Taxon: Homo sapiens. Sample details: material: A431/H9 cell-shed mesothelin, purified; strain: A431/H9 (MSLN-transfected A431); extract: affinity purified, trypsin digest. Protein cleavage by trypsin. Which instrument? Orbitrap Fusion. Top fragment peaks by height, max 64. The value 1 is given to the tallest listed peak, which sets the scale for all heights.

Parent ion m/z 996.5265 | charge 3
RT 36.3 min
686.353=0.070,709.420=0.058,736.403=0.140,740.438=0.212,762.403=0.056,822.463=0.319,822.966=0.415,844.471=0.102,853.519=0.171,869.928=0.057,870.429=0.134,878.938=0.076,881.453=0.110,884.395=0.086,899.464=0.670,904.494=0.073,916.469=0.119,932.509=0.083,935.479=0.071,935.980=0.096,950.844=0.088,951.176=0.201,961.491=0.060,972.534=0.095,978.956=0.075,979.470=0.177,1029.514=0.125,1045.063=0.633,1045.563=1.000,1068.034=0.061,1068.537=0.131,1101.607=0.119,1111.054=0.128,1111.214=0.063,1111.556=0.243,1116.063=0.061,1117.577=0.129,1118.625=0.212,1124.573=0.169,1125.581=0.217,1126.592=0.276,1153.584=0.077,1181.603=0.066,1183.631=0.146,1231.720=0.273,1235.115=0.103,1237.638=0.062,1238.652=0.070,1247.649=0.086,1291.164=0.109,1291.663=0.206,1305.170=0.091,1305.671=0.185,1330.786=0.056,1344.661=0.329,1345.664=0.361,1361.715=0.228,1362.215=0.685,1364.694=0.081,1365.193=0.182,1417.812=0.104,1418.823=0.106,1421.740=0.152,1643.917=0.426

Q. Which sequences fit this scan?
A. HKLDELYPQGYPESVIQHLGYLFLK - 99%

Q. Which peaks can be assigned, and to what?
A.
y12++	709.420
b6	736.403
y6	740.438
y14++	822.463
y14++ 13C	822.966
y7	853.519
b15-H2O++	869.928
b15-NH3++	870.429
b15++	878.938
b7-H2O	881.453
b7	899.464
y16++	932.509
b16++	935.479
b16++ 13C	935.980
y24+++	950.844
y24+++ 13C	951.176
y18++	1045.063
y18++ 13C	1045.563
b18++	1068.034
b18++ 13C	1068.537
y9-NH3	1101.607
b19-NH3++	1116.063
y19-H2O++	1117.577
y9	1118.625
b9	1124.573
b9 13C	1125.581
y19++	1126.592
b10	1181.603
y10	1231.720
y21-H2O++	1238.652
y21++	1247.649
b22++	1291.164
b22++ 13C	1291.663
y22++	1305.170
y22++ 13C	1305.671
y11	1330.786
b11	1344.661
b11 13C	1345.664
y23++	1361.715
y23++ 13C	1362.215
b23++	1364.694
b23++ 13C	1365.193
y12	1417.812
y12 13C	1418.823
y14	1643.917